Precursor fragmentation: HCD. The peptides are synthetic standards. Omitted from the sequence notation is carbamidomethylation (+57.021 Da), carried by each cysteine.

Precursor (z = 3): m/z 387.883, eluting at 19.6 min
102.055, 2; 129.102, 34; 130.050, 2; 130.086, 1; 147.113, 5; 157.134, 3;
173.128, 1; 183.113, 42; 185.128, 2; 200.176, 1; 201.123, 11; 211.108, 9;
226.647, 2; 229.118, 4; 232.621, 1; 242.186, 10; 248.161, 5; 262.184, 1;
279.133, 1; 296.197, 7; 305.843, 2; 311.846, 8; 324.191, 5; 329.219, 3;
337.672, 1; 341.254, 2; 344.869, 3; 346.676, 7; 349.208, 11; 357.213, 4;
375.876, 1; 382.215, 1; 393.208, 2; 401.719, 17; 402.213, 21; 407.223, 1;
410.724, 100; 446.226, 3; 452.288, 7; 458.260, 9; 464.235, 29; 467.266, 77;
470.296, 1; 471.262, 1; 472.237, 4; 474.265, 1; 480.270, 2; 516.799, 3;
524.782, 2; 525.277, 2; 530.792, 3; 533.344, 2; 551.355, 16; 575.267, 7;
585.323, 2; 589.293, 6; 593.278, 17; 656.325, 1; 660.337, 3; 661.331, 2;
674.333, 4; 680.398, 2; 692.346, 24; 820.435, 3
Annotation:
102.055,a1
129.102,y1-H2O
130.086,y1-NH3
147.113,y1
201.123,a2
211.108,b2-H2O
226.647,b4-H2O^2
229.118,b2
232.621,y4^2
242.186,internal-IK
248.161,y2
311.846,y8^3
324.191,b3-H2O
337.672,y6-H2O^2
341.254,internal-VIK
344.869,y9^3
346.676,y6^2
349.208,y3
357.213,internal-KVE
401.719,y7-H2O^2
402.213,y7-NH3^2
407.223,b7^2
410.724,y7^2
446.226,y4-H2O
452.288,b4-H2O
458.260,y8-H2O^2
464.235,y4
467.266,y8^2
470.296,b4
472.237,internal-KVED
516.799,y9^2
551.355,b5-H2O
575.267,y5-H2O
593.278,y5
674.333,y6-H2O
680.398,b6-H2O
692.346,y6
820.435,y7
Matches:
1. EVIKVEDTTK 99%
Monoisotopic mass: 1160.6289 Da | Residues whose order the peaks leave open: none